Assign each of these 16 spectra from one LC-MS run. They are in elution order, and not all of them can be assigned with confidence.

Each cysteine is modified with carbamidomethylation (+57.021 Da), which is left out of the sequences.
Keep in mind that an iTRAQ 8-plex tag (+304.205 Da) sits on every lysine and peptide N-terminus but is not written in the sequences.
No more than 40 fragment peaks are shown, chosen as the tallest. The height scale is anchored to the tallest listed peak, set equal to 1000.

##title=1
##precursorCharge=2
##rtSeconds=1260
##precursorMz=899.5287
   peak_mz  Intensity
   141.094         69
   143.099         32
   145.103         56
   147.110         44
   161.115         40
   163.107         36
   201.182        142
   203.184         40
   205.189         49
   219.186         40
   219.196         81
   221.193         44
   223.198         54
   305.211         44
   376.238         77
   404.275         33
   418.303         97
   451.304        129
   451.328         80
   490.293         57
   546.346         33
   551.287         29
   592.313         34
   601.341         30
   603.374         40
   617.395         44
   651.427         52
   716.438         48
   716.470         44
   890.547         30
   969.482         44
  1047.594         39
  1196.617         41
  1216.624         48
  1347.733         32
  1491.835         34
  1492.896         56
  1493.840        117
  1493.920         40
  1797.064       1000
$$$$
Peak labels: 651.427 -> y3 +SIK, 490.293 -> b2 +AN, 603.374 -> b3 +L, 716.470 -> b4 +L, 1347.733 -> b10, 1216.624 -> b9-18, 305.211 -> intact tag
ID: ANLLSESQSIK - 90%

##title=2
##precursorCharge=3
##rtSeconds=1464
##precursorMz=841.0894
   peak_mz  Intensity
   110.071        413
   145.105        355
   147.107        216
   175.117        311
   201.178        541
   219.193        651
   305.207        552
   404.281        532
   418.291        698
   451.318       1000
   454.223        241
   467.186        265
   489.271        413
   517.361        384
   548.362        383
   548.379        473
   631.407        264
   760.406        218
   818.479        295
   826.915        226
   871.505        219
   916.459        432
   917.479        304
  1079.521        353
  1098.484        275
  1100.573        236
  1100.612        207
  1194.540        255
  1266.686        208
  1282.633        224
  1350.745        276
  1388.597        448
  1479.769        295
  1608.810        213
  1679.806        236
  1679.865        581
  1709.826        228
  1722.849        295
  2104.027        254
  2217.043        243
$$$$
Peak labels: 175.117 -> y1 +R, 489.271 -> y5, 1388.597 -> y13, 418.291 -> b1 +L, 871.505 -> b5, 454.223 -> internal PELN, 110.071 -> Imm-H, 305.207 -> intact tag
ID: LPELNVYGHDYPTNDGSAVR - 90%

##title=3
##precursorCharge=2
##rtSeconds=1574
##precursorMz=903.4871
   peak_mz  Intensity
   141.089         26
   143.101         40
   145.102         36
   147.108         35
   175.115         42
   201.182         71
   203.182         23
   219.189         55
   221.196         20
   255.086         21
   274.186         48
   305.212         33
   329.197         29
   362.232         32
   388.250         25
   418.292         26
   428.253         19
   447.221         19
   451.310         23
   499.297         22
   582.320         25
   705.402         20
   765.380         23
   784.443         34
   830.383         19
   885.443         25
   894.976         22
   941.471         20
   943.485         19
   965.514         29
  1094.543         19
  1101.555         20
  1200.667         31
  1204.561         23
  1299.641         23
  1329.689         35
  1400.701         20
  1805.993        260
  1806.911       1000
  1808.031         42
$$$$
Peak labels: 175.115 -> y1 +R, 329.197 -> y3 +PG, 428.253 -> y4 +V, 784.443 -> y7 +WGI, 1101.555 -> y10 +STE, 1329.689 -> y12 +EV, 1400.701 -> y13 +A, 705.402 -> b4, 894.976 -> p-17(2+), 305.212 -> intact tag
ID: TAEVSTEWGIVPGR - 90%
Apparently also in the isolation window: GGYMEVTGFSAEVR [z=2] - 274.186 -> y2, 582.320 -> b3, 765.380 -> y7, 941.471 -> b6, 1094.543 -> y10

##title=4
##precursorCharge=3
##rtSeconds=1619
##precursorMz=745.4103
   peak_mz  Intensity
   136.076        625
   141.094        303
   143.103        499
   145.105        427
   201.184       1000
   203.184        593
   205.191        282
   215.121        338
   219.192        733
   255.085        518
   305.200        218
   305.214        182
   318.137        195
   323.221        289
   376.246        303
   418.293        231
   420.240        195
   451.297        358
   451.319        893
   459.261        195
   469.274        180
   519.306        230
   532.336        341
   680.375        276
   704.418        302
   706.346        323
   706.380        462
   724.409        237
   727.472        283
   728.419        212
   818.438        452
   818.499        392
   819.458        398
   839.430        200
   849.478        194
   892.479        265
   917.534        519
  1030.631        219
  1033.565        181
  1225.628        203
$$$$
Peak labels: 451.319 -> y1 +K, 727.472 -> y3 +LY, 376.246 -> b1 +A, 706.380 -> b4 +SNE, 819.458 -> b5 +I, 136.076 -> Imm-Y, 305.214 -> intact tag
ID: ASNEIFEGQVQLYK - 90%

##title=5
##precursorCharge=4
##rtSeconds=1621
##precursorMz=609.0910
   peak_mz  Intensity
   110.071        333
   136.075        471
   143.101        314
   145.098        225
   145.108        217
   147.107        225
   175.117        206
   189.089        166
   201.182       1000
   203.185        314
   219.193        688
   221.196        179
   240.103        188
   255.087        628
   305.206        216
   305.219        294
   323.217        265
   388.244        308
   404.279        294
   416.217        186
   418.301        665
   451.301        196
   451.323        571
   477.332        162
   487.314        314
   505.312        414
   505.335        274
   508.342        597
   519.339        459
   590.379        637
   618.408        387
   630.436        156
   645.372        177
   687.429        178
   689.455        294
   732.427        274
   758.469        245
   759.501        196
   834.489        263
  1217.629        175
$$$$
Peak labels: 451.323 -> y1 +K, 508.342 -> y2 +G, 732.427 -> y4 +SH, 418.301 -> b1 +L, 505.335 -> b2 +S, 618.408 -> b3 +L, 834.489 -> b5 +SE, 487.314 -> b2-18, 687.429 -> b4-18, 477.332 -> a2, 110.071 -> Imm-H
ID: LSLSEQQLENAALSHGK - 90%

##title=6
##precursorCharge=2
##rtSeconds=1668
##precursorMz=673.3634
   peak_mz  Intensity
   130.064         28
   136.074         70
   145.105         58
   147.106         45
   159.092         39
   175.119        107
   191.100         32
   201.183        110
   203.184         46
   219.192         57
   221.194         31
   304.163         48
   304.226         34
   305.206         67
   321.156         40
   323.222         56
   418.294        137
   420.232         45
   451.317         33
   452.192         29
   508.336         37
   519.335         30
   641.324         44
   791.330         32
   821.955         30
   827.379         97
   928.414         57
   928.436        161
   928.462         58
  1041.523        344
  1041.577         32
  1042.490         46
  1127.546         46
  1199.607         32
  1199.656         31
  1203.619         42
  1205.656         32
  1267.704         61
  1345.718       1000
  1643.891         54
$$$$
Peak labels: 175.119 -> y1 +R, 321.156 -> y5(2+), 827.379 -> y6 +W, 928.436 -> y7 +T, 418.294 -> b1 +L, 519.335 -> b2 +T, 452.192 -> y3-17, 1345.718 -> p, 136.074 -> Imm-Y, 159.092 -> Imm-W
ID: LTWTAMYR - 99%

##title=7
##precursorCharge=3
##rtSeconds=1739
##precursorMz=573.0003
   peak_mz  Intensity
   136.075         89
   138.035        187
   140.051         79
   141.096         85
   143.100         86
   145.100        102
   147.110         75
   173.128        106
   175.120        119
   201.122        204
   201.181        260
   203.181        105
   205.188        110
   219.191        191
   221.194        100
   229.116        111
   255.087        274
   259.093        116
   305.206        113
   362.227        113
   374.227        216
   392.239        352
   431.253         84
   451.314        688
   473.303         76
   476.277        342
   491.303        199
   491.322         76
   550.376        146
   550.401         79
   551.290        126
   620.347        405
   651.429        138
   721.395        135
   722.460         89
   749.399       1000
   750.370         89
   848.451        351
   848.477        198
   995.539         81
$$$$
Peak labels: 451.314 -> y1 +K, 550.376 -> y2 +V, 651.429 -> y3 +T, 722.460 -> y4 +A, 392.239 -> b1 +S, 491.322 -> b2 +V, 620.347 -> b3 +E, 749.399 -> b4 +E, 848.477 -> b5 +V, 995.539 -> b6 +F, 473.303 -> b2-18, 721.395 -> a4, 173.128 -> internal TV-28, 201.122 -> internal TV, 229.116 -> internal VE
ID: SVEEVFATVK - 99%

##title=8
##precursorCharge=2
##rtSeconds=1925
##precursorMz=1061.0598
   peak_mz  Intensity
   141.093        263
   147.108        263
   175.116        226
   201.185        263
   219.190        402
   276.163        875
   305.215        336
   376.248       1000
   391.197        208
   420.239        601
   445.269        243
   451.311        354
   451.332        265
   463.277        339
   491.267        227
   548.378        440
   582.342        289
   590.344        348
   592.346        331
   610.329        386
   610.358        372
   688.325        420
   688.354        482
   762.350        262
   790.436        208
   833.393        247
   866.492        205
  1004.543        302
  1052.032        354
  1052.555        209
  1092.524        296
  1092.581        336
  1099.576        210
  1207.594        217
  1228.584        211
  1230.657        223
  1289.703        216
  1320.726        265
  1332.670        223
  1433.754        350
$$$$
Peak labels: 175.116 -> y1 +R, 276.163 -> y2 +T, 391.197 -> y3 +D, 688.325 -> y6 +PAE, 1099.576 -> y10, 376.248 -> b1 +A, 463.277 -> b2 +S, 610.358 -> b3 +F, 1320.726 -> b10, 445.269 -> b2-18, 592.346 -> b3-18, 1004.543 -> b7-18, 1052.555 -> p-17(2+)
ID: ASFPSVEANLLPAEDTR - 99%

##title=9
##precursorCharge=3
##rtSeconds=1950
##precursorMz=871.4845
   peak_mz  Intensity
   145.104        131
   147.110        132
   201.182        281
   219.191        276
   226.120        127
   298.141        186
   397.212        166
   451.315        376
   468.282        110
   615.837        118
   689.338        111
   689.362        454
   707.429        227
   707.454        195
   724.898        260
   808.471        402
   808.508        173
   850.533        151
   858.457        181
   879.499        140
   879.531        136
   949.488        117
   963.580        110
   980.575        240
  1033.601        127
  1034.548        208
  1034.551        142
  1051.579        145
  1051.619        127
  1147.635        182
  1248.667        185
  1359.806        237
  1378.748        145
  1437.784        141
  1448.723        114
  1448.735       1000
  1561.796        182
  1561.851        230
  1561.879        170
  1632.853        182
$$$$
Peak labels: 451.315 -> y1 +K, 707.429 -> y4 +GAQ, 808.471 -> y5 +T, 879.531 -> y6 +A, 980.575 -> y7 +T, 1051.619 -> y8 +A, 1034.548 -> b6, 1147.635 -> b7 +L, 1248.667 -> b8 +T, 689.362 -> b9(2+) +E, 1448.735 -> b10 +A, 1561.851 -> b11 +I, 1632.853 -> b12 +A, 1033.601 -> y8-18, 724.898 -> y12-17(2+), 1561.879 -> y13-17, 615.837 -> b8-18(2+), 858.457 -> b13-18(2+)
ID: VRTEEDLTEAIATATGAQK - 99%

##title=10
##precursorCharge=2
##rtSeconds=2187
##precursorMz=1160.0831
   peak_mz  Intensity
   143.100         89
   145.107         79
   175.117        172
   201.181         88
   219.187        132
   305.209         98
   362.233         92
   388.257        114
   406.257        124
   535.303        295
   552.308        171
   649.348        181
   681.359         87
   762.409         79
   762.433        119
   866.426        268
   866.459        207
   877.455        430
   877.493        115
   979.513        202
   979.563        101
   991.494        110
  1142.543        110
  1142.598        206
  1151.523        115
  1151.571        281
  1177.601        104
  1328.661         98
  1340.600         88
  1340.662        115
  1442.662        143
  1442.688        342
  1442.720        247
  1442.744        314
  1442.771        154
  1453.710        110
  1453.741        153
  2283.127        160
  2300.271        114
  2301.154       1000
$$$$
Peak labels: 175.117 -> y1 +R, 552.308 -> y4 +TYI, 681.359 -> y5 +E, 866.426 -> y7 +GQ, 979.513 -> y8 +L, 1142.598 -> y9 +Y, 1328.661 -> y10 +W, 1442.720 -> y11 +N, 406.257 -> b1 +T, 535.303 -> b2 +E, 649.348 -> b3 +N, 762.433 -> b4 +L, 877.455 -> b5 +D, 991.494 -> b6 +N, 1177.601 -> b7 +W, 1340.662 -> b8 +Y, 1453.741 -> b9 +L, 1151.571 -> p-17(2+)
ID: TENLDNWYLGQETYIR - 99%

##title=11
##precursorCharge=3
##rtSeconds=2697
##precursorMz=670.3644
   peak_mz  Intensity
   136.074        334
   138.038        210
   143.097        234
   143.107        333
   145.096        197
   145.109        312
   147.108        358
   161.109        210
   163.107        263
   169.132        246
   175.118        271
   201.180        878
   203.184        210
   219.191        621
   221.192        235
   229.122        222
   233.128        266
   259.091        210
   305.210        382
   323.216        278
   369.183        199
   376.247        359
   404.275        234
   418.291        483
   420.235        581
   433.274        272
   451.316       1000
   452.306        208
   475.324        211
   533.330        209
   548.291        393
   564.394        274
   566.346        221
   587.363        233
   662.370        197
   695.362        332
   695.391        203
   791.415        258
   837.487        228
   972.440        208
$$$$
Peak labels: 451.316 -> y1 +K, 564.394 -> y2 +L, 433.274 -> b1 +Q, 548.291 -> b2 +D, 695.362 -> b3 +F, 305.210 -> intact tag
ID: QDFM(ox)EVVEFLK - 99%

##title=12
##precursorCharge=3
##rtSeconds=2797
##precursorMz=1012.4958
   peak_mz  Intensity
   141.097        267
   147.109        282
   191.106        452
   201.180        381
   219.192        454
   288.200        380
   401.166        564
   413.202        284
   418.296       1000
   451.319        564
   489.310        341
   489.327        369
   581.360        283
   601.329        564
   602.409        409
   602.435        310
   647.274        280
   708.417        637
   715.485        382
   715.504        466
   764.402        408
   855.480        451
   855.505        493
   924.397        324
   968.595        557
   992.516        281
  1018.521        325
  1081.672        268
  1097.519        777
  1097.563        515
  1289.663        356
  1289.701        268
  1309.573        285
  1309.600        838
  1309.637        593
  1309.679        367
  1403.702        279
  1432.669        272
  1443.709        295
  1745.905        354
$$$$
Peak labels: 288.200 -> y2 +LR, 601.329 -> y5 +PTD, 764.402 -> y6 +Y, 992.516 -> y8 +DL, 1289.663 -> y11 +PSL, 1403.702 -> y12 +N, 1432.669 -> b9
ID: M(ox)FNTEFNDIAENPSLDLYPTDLR - 90%

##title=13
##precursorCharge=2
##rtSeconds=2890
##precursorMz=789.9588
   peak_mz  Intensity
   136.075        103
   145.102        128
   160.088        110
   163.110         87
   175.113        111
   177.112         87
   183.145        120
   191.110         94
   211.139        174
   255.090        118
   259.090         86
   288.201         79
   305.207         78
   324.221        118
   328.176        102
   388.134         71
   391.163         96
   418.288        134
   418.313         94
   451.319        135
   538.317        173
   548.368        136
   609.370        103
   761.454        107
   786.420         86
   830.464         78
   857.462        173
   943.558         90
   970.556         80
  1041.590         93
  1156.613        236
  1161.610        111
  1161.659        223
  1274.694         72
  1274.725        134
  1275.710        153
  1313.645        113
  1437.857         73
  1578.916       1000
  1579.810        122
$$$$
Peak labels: 288.201 -> y2 +LR, 830.464 -> y7, 943.558 -> y8 +L, 1161.610 -> y10 +SM, 1274.694 -> b9-17, 1578.916 -> p
ID: ISMLQVVSELR - 90%

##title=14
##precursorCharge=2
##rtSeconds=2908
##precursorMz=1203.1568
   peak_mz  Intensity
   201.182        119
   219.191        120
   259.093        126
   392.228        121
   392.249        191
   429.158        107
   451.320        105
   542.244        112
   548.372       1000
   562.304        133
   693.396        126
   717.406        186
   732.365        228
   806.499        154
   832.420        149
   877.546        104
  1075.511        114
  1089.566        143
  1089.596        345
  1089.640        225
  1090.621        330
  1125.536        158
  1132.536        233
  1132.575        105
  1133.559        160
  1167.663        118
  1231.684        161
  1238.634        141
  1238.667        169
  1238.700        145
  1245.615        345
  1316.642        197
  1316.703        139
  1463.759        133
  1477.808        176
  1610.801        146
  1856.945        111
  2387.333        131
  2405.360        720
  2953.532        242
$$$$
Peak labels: 1238.667 -> y11, 693.396 -> b4, 806.499 -> b5 +I, 1167.663 -> b8 +FVD, 562.304 -> b3-18
ID: TSSIIFVDLPVNTGFTYAR - 60%

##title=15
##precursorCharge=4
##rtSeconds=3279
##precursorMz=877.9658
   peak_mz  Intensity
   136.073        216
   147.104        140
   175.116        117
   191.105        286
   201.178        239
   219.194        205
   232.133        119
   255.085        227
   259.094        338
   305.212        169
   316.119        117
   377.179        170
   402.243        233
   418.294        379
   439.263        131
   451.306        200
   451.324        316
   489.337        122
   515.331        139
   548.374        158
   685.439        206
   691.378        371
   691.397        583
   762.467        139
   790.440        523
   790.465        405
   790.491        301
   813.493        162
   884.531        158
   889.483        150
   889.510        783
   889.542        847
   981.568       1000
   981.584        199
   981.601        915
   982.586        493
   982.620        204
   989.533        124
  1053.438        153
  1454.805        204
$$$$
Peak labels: 175.116 -> y1 +R, 402.243 -> y4 +GLG, 515.331 -> y5 +L, 685.439 -> y7 +GL, 813.493 -> y8 +Q, 884.531 -> y9 +A, 981.584 -> y10 +P, 1454.805 -> y15, 418.294 -> b1 +L, 489.337 -> b2 +A, 691.397 -> b4 +SD, 790.465 -> b5 +V, 889.542 -> b6 +V, 548.374 -> a3, 762.467 -> a5, 136.073 -> Imm-Y, 305.212 -> intact tag
ID: LASDVVPGYSFGCVNAISGESIPAQGLLGLGR - 90%

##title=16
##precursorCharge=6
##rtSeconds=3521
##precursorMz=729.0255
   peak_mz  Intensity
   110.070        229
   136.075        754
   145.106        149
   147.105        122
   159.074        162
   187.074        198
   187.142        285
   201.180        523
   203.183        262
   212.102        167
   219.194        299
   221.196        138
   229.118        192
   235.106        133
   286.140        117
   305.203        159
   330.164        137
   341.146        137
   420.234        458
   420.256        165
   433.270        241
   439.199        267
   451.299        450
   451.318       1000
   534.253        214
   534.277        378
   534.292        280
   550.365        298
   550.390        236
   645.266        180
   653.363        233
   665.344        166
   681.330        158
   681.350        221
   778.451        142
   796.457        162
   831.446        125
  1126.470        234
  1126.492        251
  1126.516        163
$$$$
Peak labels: 451.318 -> y1 +K, 550.390 -> y2 +V, 420.234 -> b1 +D, 534.277 -> b2 +N, 681.350 -> b3 +F, 1126.492 -> b7, 653.363 -> a3, 286.140 -> internal DAV, 330.164 -> internal TLD, 110.070 -> Imm-H, 136.075 -> Imm-Y
ID: DNFSQDDFLGEATITLDAVFDEGSHPETSYNVVK - 60%

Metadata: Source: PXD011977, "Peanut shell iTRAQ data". The sample was taken from Arachis hypogaea. Sample conditions: run type: fraction series; material: shell; extract: high-pH reversed-phase peptide fraction; itraq channels: mixed treatment conditions. The peptides come from proteins digested with trypsin. The mass spectrometer used for acquisition was TripleTOF 5600.